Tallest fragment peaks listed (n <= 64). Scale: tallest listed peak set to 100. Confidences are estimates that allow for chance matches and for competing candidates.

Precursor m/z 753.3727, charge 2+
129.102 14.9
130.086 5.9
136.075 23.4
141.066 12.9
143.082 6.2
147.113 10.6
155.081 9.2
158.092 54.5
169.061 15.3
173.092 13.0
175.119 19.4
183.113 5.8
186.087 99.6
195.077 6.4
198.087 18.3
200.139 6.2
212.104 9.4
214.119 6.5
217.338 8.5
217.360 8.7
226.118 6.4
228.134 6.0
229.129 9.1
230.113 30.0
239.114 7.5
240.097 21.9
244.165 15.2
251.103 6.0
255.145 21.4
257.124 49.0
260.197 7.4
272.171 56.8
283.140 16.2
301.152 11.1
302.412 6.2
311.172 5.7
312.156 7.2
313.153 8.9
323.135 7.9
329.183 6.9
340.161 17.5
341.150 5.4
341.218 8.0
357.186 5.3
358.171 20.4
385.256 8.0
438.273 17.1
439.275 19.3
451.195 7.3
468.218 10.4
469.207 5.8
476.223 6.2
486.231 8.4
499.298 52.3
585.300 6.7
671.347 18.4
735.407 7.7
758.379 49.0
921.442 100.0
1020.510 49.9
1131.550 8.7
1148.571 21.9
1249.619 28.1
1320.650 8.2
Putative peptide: NAATQVYSGDNIPR
Assignment confidence: firm, 99%
Competing matches: none close
PTMs: none
Elemental formula: C63H100N20O23
Mass error: +2.5 ppm
Intensity explained: 80%
Bond coverage: 11 of 13
Order taken from the database: N1-A2, G9-D10
Fragment assignments: [(136.075, "immonium Y"), (143.082, "int AA"), (155.081, "int AT-H2O"), (158.092, "a2"), (169.061, "b2-NH3"), (173.092, "int AT"), (175.119, "y1"), (186.087, "b2"), (200.139, "int QV-CO"), (212.104, "int TQ-H2O"), (228.134, "int QV"), (229.129, "a3"), (230.113, "int TQ"), (239.114, "b3-H2O"), (240.097, "b3-NH3"), (251.103, "int YS"), (255.145, "y2-NH3"), (257.124, "b3"), (272.171, "y2"), (283.140, "int ATQ-H2O"), (301.152, "int ATQ"), (311.172, "int TQV-H2O"), (329.183, "int TQV"), (340.161, "b4-H2O"), (358.171, "b4"), (385.256, "y3"), (468.218, "b5-H2O"), (469.207, "b5-NH3"), (486.231, "b5"), (499.298, "y4"), (585.300, "b6"), (671.347, "y6"), (758.379, "y7"), (921.442, "y8"), (1020.510, "y9"), (1131.550, "y10-NH3"), (1148.571, "y10"), (1249.619, "y11"), (1320.650, "y12")]

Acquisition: Species of origin: Mus musculus. Anti-HA magnetic bead immunoprecipitation from cell lysates, SDS elution, SDS-PAGE, digestion and labelling; EASY-nLC 1200 coupled to Q Exactive HF-X; searched with Proteome Discoverer 2.2. Sample conditions: strain: E14 embryonic stem cells; material: cells; treatment: bait: 3HA-Ssrp1; extract: anti-HA immunoprecipitation. The digesting enzyme was trypsin. How were the ions fragmented? By HCD.